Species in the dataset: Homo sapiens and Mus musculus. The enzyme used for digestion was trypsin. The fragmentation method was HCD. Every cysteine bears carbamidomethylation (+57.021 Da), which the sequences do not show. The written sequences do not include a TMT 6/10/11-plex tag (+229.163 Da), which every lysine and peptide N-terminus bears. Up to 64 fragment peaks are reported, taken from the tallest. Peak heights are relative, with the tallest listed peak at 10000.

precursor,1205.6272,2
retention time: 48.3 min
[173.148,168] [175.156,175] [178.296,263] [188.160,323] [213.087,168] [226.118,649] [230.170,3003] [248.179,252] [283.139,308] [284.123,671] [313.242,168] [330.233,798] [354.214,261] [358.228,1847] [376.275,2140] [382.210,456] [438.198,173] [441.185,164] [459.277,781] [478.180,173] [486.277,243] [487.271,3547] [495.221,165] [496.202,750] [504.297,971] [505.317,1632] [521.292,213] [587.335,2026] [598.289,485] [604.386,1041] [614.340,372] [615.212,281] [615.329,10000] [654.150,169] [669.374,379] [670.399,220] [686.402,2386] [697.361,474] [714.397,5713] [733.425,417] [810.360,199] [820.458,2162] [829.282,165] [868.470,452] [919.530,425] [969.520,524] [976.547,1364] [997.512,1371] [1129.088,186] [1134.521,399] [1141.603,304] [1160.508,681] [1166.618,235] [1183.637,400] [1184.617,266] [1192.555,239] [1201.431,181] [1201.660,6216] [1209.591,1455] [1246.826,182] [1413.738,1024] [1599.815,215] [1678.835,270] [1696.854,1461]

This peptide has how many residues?
18 residues.

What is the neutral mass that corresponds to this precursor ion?
Neutral mass = 2 × (m/z − 1.00728) = 2409.240 Da.

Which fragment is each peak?
mz,ion
376.275,y1
505.317,y2
604.386,y3
733.425,y4
820.458,y5
919.530,y6
976.547,y7
1201.660,y9
1413.738,y11
1599.815,y13
1696.854,y14
358.228,b1
487.271,b2
615.329,b3
714.397,b4
868.470,b6
997.512,b7
1209.591,b9
1678.835,y14-H2O
1192.555,b9-NH3
330.233,a1
459.277,a2
587.335,a3
686.402,a4
969.520,a7
213.087,int. PD
226.118,int. PQ
283.139,int. PQG
284.123,int. PGE
382.210,int. QVPG
438.198,int. PDPQ
495.221,int. PDPQG
496.202,int. PGEPD
230.170,intact tag

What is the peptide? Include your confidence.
{"QEQVPGEPDPQGVSEVEK": "confident"}

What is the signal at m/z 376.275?
Assignment for m/z 376.275: y1, i.e. the last residue (K), charge 1+.

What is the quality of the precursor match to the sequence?
From the calculated m/z, 1205.6287, an error of -1.3 ppm follows.